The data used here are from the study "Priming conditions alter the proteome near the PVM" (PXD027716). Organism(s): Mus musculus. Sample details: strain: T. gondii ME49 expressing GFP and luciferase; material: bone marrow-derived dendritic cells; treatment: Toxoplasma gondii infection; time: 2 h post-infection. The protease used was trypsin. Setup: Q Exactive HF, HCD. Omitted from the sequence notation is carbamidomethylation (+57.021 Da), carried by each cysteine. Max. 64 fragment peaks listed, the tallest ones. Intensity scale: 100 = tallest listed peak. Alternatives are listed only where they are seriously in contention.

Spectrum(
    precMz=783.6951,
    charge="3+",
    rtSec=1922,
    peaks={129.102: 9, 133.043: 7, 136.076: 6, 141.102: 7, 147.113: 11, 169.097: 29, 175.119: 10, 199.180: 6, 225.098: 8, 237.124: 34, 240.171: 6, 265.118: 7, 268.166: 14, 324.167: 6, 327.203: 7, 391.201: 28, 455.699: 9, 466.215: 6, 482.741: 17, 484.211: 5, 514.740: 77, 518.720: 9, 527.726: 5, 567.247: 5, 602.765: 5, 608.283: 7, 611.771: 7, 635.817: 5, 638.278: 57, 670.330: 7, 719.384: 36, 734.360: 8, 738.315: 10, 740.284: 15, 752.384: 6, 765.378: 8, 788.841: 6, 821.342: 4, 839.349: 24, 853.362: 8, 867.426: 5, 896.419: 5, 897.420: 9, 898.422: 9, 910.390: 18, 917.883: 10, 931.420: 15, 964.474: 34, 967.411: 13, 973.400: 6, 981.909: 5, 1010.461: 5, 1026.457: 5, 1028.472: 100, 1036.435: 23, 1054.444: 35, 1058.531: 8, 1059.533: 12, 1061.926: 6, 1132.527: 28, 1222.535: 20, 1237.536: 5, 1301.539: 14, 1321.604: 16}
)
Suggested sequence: SHVEDGDVAGSPAVPPAEQDPM[Oxidation]K
Est. probability: 99%
Other contenders: nothing close
PTMs: oxidation on M22 | Molecular formula: C98H153N27O38S | Organism: Mus musculus | Neutral mass: 2348.063 Da
Peak annotations:
* 147.113 = y1+
* 391.201 = y3+
* 931.420 = y8+
* 466.215 = y8++
* 1028.472 = y9+
* 514.740 = y9++
* 225.098 = b2+
* 324.167 = b3+
* 740.284 = b7+
* 839.349 = b8+
* 910.390 = b9+
* 455.699 = b9++
* 967.411 = b10+
* 484.211 = b10++
* 1054.444 = b11+
* 527.726 = b11++
* 1222.535 = b13+
* 611.771 = b13++
* 1321.604 = b14+
* 129.102 = y1-H2O+
* 327.203 = y3-CH4SO+
* 867.426 = y8-CH4SO+
* 964.474 = y9-CH4SO+
* 1010.461 = y9-H2O+
* 482.741 = y9-CH4SO++
* 821.342 = b8-H2O+
* 1036.435 = b11-H2O+
* 518.720 = b11-H2O++
* 567.247 = b12-H2O++
* 602.765 = b13-H2O++
* 141.102 = internal PA-CO
* 169.097 = internal PA
* 268.166 = internal PAV
* 638.278 = internal PPAEQD